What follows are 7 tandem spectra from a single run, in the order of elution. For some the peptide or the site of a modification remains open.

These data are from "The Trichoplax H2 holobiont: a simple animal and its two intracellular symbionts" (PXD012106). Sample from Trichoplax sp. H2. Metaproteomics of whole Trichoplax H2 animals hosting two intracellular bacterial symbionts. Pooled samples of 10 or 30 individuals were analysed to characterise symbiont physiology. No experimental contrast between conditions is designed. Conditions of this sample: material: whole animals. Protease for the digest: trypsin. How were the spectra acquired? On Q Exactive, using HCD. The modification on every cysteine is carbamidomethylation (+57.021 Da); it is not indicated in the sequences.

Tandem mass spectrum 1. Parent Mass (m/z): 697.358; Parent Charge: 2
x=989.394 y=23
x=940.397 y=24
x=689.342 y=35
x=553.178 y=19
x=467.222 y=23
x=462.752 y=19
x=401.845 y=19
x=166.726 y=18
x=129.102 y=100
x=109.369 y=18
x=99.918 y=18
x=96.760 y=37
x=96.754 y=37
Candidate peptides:
#1 KVLNDKNDEYR: possible
Precursor neutral mass: 1392.701 Da
Ions assigned:
mz,ion
467.222,y3

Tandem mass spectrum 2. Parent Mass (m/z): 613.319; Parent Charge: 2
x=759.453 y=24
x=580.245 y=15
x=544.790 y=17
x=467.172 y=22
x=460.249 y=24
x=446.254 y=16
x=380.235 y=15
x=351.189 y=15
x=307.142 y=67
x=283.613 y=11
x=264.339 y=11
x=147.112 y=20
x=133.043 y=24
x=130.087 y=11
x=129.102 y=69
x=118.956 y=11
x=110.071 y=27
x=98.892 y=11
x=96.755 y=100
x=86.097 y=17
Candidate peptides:
#1 HGRPVVICCK: confident
Mods: only the fixed ones; Share of listed intensity explained: 67%; Backbone bonds with an ion: 5 of 9; Precursor neutral mass: 1224.623 Da; Order not shown by the fragments: G2-R3, P4-I7
Ions assigned:
mz,ion
129.102,y1-H2O
307.142,y2
110.071,imm(H)
460.249,b8++
133.043,imm(C(cam))
759.453,b7
467.172,y3
147.112,y1
86.097,imm(L/I)
544.790,y9++
380.235,b7++
351.189,b3
130.087,y1-NH3

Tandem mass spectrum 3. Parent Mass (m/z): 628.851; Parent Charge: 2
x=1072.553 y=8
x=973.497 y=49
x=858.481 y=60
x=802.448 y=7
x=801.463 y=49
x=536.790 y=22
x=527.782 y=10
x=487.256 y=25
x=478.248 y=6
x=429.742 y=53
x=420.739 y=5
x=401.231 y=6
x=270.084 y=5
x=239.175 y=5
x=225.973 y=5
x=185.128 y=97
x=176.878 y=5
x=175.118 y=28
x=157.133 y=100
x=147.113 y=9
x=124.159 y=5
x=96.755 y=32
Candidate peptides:
#1 ALVDGPSTNVKR: probable
Mods: none; Share of listed intensity explained: 86%; Backbone bonds with an ion: 5 of 11; Precursor neutral mass: 1255.687 Da; Order not shown by the fragments: A1-L2, P6-K11
Ions assigned:
mz,ion
157.133,a2
185.128,b2
858.481,y8
429.742,y8++
801.463,y7
973.497,y9
175.118,y1
487.256,y9++
536.790,y10++
527.782,y10-H2O++
401.231,y7++
478.248,y9-H2O++
420.739,y8-H2O++

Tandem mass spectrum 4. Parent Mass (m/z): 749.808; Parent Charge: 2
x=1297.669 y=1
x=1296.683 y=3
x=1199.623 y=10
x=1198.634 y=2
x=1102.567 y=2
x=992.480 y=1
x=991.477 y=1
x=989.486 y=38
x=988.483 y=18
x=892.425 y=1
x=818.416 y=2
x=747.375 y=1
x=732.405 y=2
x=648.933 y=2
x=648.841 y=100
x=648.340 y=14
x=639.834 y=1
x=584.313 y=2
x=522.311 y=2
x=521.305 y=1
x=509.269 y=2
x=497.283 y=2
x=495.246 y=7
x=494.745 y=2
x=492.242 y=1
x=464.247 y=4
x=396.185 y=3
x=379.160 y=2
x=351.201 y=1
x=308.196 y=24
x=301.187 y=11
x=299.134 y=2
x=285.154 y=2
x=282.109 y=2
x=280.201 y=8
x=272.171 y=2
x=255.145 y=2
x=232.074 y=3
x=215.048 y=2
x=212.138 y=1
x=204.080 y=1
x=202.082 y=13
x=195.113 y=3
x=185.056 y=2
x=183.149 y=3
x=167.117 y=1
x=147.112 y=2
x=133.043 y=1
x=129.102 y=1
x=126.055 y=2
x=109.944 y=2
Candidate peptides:
#1 ACCDSSPWAYPGK: probable
Mods: only the fixed ones; Share of listed intensity explained: 8%; Backbone bonds with an ion: 6 of 12; Precursor neutral mass: 1497.601 Da; Order not shown by the fragments: A1-C2, C3-D4, P7-A9, P11-G12
Ions assigned:
mz,ion
301.187,y3
464.247,y4
232.074,b2
818.416,y7
147.112,y1
204.080,a2
133.043,imm(C(cam))
992.480,y9
129.102,y1-H2O
Probable second peptide in the scan: SNPPIPGSYSPQPR/2 at m/z 748.88, with b2 202.082, y2 272.171, b3 299.134, b4 396.185, y4 497.283, b5 509.269, y5 584.313, y6 747.375, y9 988.483

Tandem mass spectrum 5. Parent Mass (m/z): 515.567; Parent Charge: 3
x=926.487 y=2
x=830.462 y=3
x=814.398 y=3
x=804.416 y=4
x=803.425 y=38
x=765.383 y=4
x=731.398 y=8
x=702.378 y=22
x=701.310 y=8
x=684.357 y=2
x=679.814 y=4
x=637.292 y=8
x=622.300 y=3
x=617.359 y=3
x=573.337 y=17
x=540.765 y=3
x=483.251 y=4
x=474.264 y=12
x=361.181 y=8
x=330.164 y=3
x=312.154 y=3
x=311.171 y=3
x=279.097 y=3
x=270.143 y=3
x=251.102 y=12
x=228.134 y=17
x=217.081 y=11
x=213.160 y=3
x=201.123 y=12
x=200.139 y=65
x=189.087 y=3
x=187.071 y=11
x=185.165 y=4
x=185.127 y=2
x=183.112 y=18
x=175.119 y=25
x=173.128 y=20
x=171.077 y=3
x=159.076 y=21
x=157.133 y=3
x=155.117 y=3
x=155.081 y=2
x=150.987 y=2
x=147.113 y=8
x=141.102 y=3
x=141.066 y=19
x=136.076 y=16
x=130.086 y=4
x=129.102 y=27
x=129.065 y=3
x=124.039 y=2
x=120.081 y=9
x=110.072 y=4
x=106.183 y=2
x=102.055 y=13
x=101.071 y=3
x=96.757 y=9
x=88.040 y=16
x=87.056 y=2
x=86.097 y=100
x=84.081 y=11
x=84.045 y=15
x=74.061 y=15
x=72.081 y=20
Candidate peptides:
#1 GEDYDSLKEEFGR: confident
Mods: none; Share of listed intensity explained: 37%; Backbone bonds with an ion: 7 of 12; Precursor neutral mass: 1543.679 Da; Order not shown by the fragments: G1-E2, S6-L7, E9-G12
Ions assigned:
mz,ion
86.097,imm(L/I)
175.119,y1
159.076,a2
136.076,imm(Y)
88.040,imm(D)
84.045,imm(E-H2O)
102.055,imm(E)
187.071,b2
84.081,imm(K-NH3)
120.081,imm(F)
637.292,y5
483.251,y8++
679.814,y11++
765.383,y6
540.765,y9++
622.300,y10++
Probable second peptide in the scan: NLTEVLADR/2 at m/z 515.78, with b2 228.134, y3 361.181, y4 474.264, y5 573.337, y6 702.378, y7 803.425

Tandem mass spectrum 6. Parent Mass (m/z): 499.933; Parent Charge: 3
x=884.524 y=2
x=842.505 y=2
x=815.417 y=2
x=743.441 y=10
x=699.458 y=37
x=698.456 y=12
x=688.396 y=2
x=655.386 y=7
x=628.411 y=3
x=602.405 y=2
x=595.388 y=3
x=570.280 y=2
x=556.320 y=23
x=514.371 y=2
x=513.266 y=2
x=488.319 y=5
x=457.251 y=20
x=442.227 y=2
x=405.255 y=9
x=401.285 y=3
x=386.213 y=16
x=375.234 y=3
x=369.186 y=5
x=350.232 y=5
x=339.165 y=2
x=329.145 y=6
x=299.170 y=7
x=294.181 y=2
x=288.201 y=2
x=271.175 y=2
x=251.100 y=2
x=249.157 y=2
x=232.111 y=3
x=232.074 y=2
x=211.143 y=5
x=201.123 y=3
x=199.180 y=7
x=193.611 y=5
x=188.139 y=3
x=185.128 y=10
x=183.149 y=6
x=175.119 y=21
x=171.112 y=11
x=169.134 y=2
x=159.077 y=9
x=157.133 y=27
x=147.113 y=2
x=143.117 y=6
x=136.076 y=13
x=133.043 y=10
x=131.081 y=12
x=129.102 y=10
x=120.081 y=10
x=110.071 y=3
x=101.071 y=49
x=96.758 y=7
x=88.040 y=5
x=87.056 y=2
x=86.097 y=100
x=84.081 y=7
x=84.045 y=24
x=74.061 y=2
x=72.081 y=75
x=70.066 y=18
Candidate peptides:
#1 AIAEQVACVVAPNR: confident
Mods: only the fixed ones; Share of listed intensity explained: 63%; Backbone bonds with an ion: 8 of 13; Precursor neutral mass: 1496.777 Da; Order not shown by the fragments: A1-I2, A3-Q5, V6-A7, P12-N13
Ions assigned:
mz,ion
86.097,imm(L/I)
72.081,imm(V)
101.071,imm(Q)
157.133,a2
84.045,imm(E-H2O)
556.320,y5
175.119,y1
457.251,y4
70.066,imm(P)
386.213,y3
133.043,imm(C(cam))
185.128,b2
655.386,y6
329.145,int AEQ
369.186,y3-NH3
193.611,y3++
815.417,y7
87.056,imm(N)
442.227,int IAEQ
232.074,int AC
513.266,b5
Probable second peptide in the scan: IGQPLISIR/2 at m/z 498.81, with b2 171.112, y2 288.201, b3 299.170, y3 375.234, y4 488.319, y6 698.456

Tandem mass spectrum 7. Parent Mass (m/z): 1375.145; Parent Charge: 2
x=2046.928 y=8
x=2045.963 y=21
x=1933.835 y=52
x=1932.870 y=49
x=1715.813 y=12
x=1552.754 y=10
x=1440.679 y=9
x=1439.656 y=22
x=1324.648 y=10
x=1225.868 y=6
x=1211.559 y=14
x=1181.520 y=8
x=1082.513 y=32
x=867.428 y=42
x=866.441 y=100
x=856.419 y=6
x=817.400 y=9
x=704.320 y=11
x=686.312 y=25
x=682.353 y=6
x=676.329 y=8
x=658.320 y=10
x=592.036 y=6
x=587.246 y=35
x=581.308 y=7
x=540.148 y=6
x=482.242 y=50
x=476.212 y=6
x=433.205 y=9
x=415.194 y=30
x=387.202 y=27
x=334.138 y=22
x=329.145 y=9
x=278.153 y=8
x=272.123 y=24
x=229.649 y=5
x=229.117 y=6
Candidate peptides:
#1 EFGVGDVIGCYLDLESEPSTVGFMK: confident
Mods: only the fixed ones; Share of listed intensity explained: 74%; Backbone bonds with an ion: 15 of 24; Precursor neutral mass: 2748.275 Da; Order not shown by the fragments: E1-G3, G5-V7, G9-C10, S16-E17, P18-S19, G22-F23, M24-K25
Ions assigned:
mz,ion
866.441,y8
482.242,y4
1932.870,y17
587.246,b6-H2O
1082.513,y10
415.194,b4-H2O
686.312,b7-H2O
272.123,int VGD
334.138,b3
1439.656,y13
2045.963,y18
1211.559,y11
1715.813,y15
704.320,b7
1552.754,y14
1324.648,y12
329.145,int GVGD
817.400,b8
433.205,b4
676.329,a7
278.153,y2
581.308,y5
856.419,b9-H2O
682.353,y6
229.117,int LD